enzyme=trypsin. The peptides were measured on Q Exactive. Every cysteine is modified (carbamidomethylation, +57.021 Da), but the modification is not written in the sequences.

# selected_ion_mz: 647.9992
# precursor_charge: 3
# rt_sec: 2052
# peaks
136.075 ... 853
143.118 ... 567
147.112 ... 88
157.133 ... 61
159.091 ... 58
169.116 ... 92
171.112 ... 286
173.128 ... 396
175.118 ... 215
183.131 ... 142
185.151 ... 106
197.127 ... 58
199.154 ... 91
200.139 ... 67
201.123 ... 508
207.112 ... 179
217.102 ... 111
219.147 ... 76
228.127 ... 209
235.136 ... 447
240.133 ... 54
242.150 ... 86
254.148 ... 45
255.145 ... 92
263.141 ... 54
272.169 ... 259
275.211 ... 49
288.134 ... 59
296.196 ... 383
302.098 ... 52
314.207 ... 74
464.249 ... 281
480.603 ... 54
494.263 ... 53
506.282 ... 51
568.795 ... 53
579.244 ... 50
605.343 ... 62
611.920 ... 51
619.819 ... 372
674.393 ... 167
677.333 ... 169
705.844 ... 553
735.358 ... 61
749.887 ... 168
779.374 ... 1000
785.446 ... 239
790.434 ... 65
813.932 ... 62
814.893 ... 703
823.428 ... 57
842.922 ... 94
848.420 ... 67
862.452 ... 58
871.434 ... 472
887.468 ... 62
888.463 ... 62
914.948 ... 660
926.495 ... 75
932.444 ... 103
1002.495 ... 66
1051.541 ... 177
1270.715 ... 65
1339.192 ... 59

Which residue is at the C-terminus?
Arginine, R.

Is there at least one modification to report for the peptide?
No, nothing to report.

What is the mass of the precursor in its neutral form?
Mass (neutral) 1940.976 Da, computed as (m/z − 1.00728) × 3.

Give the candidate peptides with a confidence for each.
ISLAFGDAYRNEVYAPR [99%]

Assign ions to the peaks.
779.374 y13(2+); 136.075 Y immonium; 814.893 y14(2+); 914.948 y16(2+); 705.844 y12(2+); 201.123 b2; 871.434 y15(2+); 173.128 a2; 296.196 b3-H2O; 619.819 y10(2+); 272.169 y2; 175.118 y1; 677.333 y11(2+); 255.145 y2-NH3; 314.207 b3; 848.420 y7; 605.343 y5; 263.141 VY internal; 494.263 y8-NH3(2+); 506.282 y4